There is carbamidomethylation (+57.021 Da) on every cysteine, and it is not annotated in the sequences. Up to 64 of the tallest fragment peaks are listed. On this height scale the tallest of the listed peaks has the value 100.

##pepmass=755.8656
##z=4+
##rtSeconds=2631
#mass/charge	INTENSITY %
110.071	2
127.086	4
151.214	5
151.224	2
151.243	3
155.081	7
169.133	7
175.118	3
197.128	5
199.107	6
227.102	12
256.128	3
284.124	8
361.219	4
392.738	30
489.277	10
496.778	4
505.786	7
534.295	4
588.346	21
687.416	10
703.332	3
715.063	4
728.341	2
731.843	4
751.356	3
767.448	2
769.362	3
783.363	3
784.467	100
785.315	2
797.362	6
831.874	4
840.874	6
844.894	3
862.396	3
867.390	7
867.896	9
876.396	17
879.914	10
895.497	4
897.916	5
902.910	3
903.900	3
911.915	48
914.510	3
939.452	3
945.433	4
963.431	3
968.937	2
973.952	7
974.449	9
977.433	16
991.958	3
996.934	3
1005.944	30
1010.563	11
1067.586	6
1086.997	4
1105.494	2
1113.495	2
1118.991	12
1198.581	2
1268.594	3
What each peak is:
ion	m/z
immonium H	110.07
a2	127.09
b2	155.08
PV-CO internal	169.13
y1	175.12
PV internal	197.13
PE-CO internal	199.11
PE internal	227.10
GPE internal	284.12
y3	361.22
y7²⁺	392.74
y4	489.28
y9-H2O²⁺	496.78
y9²⁺	505.79
y10²⁺	534.30
y5	588.35
y6	687.42
b13²⁺	703.33
b14²⁺	731.84
y7-NH3	767.45
b7	769.36
y7	784.47
b15²⁺	797.36
b16-H2O²⁺	831.87
b16²⁺	840.87
b17-H2O²⁺	867.39
b17-H2O²⁺+i	867.90
b17²⁺	876.40
y8-H2O	895.50
b18-H2O²⁺	902.91
b18²⁺	911.92
b19²⁺	977.43
b20-H2O²⁺	996.93
b20²⁺	1005.94
y9	1010.56
y10	1067.59
b22²⁺	1118.99
b12	1268.59
ID: GPVPRM(+15.99)DGLEEAHGMSAAMGPEPVVQSVR
Est. probability: 99%
Could also be: none
Modifications: oxidation on M6 | Formula: C126H206N38O42S3 | Matched intensity: 83% | Cleavages seen: 17 of 28 | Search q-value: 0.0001 | Protein: Inter-alpha-trypsin inhibitor heavy chain H5 (ITIH5, Q86UX2) | Position in protein: 625-653 | Neutral mass: 3019.433 Da | Residues whose order the peaks leave open: G1-P2, V3-D7, G8-A12, P21-E22, S27-V28

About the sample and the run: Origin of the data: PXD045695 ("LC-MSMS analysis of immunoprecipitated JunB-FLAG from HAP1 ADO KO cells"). Organism: Homo sapiens. The sample: strain: HAP1; material: cells; genotype: ADO knockout, transfected with JUNB-FLAG plasmid; health: chronic myelogenous leukemia derived cell line; treatment: non-targeting control siRNA; dose: 25 nM siRNA; medium: IMDM; extract: JUNB-FLAG immunoprecipitation (Flag-Trap), Arg-C digest. For these measurements the instrument was Orbitrap Eclipse and fragmentation was done by HCD.